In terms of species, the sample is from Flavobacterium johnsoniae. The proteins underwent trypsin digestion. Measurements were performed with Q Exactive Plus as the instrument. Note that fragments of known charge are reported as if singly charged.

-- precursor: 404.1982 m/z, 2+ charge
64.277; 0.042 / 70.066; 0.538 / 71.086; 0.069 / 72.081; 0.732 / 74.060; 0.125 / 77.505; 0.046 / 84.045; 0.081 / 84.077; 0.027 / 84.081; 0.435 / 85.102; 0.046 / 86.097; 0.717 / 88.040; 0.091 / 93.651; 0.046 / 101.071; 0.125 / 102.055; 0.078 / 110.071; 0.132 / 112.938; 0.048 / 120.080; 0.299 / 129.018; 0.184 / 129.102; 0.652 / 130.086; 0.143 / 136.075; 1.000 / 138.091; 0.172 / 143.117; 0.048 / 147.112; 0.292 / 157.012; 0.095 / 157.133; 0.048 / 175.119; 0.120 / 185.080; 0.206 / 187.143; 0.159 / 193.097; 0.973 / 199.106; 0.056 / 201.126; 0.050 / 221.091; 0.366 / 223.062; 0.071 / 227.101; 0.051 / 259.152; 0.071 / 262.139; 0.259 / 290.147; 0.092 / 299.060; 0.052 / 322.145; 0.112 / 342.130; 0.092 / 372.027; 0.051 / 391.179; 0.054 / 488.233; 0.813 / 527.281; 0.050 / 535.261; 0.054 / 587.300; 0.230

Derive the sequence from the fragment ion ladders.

The 2+ precursor at m/z 404.1982 corresponds to a neutral mass of 806.382 Da.

y ions in order from the C-terminus, measured from water plus a proton (19.018):
y1 147.112: +128.094 = K
y2 262.139: +115.027 = D
y3 391.179: +129.040 = E
y4 488.233: +97.054 = P
y5 587.300: +99.067 = V
Final y -> MH+: 220.09 = a gap consistent with G + Y

Partial sequence: [220.09 Da]VPEDK.

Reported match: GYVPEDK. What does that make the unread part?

- GY: calculated 220.085, observed 220.09
The peptide's calculated mass is 806.381 Da.

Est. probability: 0.99
What each peak is: 70.066 immonium P | 72.081 immonium V | 84.045 immonium E-H2O | 84.081 immonium K-NH3 | 88.040 immonium D | 102.055 immonium E | 129.102 y1-H2O | 130.086 y1-NH3 | 136.075 immonium Y | 147.112 y1 | 193.097 a2 | 199.106 PE-CO internal | 221.091 b2 | 227.101 PE internal | 262.139 y2 | 342.130 PED internal | 391.179 y3 | 488.233 y4 | 587.300 y5